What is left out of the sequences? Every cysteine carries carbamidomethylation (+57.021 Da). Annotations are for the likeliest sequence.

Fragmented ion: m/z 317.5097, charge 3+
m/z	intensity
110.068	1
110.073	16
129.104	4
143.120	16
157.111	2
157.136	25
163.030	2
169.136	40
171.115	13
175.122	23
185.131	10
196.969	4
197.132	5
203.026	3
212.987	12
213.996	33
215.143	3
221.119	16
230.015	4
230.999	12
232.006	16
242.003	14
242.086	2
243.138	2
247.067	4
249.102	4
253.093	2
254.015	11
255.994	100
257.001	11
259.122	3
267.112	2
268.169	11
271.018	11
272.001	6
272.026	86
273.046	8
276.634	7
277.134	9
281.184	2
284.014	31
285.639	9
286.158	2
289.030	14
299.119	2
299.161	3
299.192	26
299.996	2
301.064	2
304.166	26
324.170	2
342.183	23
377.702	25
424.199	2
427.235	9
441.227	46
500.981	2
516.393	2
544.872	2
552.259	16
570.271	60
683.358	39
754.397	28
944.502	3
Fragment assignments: y1 at 175.122; y2 at 304.166; y3 at 441.227; y3(2+) at 221.119; y4 at 570.271; y4(2+) at 285.639; y5 at 683.358; y5(2+) at 342.183; y6 at 754.397; y6(2+) at 377.702; y7(2+) at 427.235; b2 at 197.132; b3 at 268.169; y1-H2O at 157.111; y2-H2O at 286.158; y3-NH3 at 424.199; y4-H2O at 552.259; y4-H2O(2+) at 276.634; a2 at 169.136; int(VA-CO) at 143.120; int(AL-CO) at 157.136; int(VA) at 171.115; int(AL) at 185.131; int(LE-CO) at 215.143; int(LE) at 243.138; int(EH-H2O) at 249.102; int(EH) at 267.112; H immonium at 110.073
Best match: PVALEHER
Estimated confidence: secure
Formula: C41H67N13O13
Calculated monoisotopic mass: 949.4981 Da
Precursor error: +9.6 ppm
Matched intensity: 52%
Bonds covered: 7 of 7
Precursor neutral mass: 949.507 Da
Order taken from the database: none

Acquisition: The sample was obtained from Homo sapiens. Fragment ions were generated by HCD.